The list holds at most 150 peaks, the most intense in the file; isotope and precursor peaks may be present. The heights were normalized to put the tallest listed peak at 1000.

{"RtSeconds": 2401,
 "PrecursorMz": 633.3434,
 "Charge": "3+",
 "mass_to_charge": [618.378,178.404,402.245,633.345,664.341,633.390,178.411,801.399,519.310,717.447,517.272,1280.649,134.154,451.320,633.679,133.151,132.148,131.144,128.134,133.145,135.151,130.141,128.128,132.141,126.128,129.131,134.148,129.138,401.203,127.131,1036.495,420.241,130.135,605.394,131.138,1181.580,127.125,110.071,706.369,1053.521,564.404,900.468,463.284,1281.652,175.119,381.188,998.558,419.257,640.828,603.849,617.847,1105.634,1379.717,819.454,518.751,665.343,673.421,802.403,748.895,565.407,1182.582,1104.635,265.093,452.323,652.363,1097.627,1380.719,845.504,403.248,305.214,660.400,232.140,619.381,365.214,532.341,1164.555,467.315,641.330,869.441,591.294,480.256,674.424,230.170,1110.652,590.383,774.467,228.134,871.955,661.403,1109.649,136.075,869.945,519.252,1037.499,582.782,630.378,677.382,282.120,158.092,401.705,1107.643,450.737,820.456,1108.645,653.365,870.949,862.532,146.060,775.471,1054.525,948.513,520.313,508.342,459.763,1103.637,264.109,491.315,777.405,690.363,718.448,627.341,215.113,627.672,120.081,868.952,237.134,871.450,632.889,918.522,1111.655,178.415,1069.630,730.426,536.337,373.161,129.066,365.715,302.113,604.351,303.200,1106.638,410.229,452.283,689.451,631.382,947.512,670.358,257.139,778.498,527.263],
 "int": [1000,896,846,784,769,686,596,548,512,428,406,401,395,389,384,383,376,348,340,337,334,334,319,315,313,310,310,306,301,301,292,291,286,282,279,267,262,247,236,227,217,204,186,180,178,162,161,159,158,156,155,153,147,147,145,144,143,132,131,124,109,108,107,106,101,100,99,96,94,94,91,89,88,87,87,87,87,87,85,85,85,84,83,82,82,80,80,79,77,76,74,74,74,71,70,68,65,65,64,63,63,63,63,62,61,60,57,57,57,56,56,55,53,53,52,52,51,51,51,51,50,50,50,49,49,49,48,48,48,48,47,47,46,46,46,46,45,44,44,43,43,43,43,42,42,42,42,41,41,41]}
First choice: [+304.2071]-DVVVQH[+15.9949]VHFDGLGR, high, 90%
Molecular formula: C78[13C]7H133N23[15N]2O24
Theoretical neutral mass: 1897.0131 Da
Explained intensity: 70%
Cleavages seen: 13 of 13
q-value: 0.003
Observed mass: 1897.008 Da
Order taken from the database: none
Fragment assignments:
| m/z | ion |
|---|---|
| 110.071 | H immonium |
| 120.081 | F immonium |
| 126.128 | reporter ion |
| 127.125 | reporter ion |
| 127.131 | reporter ion |
| 128.128 | reporter ion |
| 128.134 | reporter ion |
| 129.131 | reporter ion |
| 129.138 | reporter ion |
| 130.135 | reporter ion |
| 130.141 | reporter ion |
| 131.138 | reporter ion |
| 131.144 | reporter ion |
| 132.141 | reporter ion |
| 132.148 | reporter ion |
| 133.145 | reporter ion |
| 133.151 | reporter ion |
| 134.148 | reporter ion |
| 134.154 | reporter ion |
| 135.151 | reporter ion |
| 158.092 | y1-NH3+ |
| 175.119 | y1+ |
| 215.113 | y2-NH3+ |
| 228.134 | int(VQ) |
| 232.140 | y2+ |
| 237.134 | int(VH) |
| 282.120 | int(QH[+15.9949]) |
| 305.214 | intact tag |
| 381.188 | int(VQH[+15.9949]) |
| 401.203 | y7++ |
| 401.705 | y7++ 13C |
| 402.245 | y4+ |
| 403.248 | y4+ 13C |
| 420.241 | b1+ |
| 450.737 | y8++ |
| 480.256 | int(VVQH[+15.9949]) |
| 491.315 | a2+ |
| 517.272 | y5+ |
| 518.751 | y9-NH3++ |
| 519.252 | y9-NH3++ 13C |
| 519.310 | b2+ |
| 520.313 | b2+ 13C |
| 527.263 | y9++ |
| 582.782 | y10-NH3++ |
| 590.383 | a3+ |
| 591.294 | y10++ |
| 617.847 | b8++ |
| 618.378 | b3+ |
| 619.381 | b3+ 13C |
| 627.341 | precursor-H2O+++ |
| 627.672 | precursor-H2O+++ 13C |
| 633.345 | precursor+++ |
| 633.679 | precursor+++ 13C |
| 640.828 | y11++ |
| 641.330 | y11++ 13C |
| 664.341 | y6+ |
| 665.343 | y6+ 13C |
| 689.451 | a4+ |
| 690.363 | y12++ |
| 717.447 | b4+ |
| 718.448 | b4+ 13C |
| 748.895 | b10++ |
| 777.405 | b11++ |
| 801.399 | y7+ |
| 802.403 | y7+ 13C |
| 845.504 | b5+ |
| 900.468 | y8+ |
| 998.558 | b6+ |
| 1036.495 | y9-NH3+ |
| 1037.499 | y9-NH3+ 13C |
| 1053.521 | y9+ |
| 1054.525 | y9+ 13C |
| 1069.630 | a7+ |
| 1097.627 | b7+ |
| 1164.555 | y10-NH3+ |
| 1181.580 | y10+ |
| 1182.582 | y10+ 13C |
| 1280.649 | y11+ |
| 1281.652 | y11+ 13C |
| 1379.717 | y12+ |
| 1380.719 | y12+ 13C |

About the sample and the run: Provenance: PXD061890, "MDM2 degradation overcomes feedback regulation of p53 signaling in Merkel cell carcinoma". The sample material stems from Homo sapiens. The protease used was trypsin. Fragment spectra were generated by HCD and measured on Orbitrap Fusion Lumos.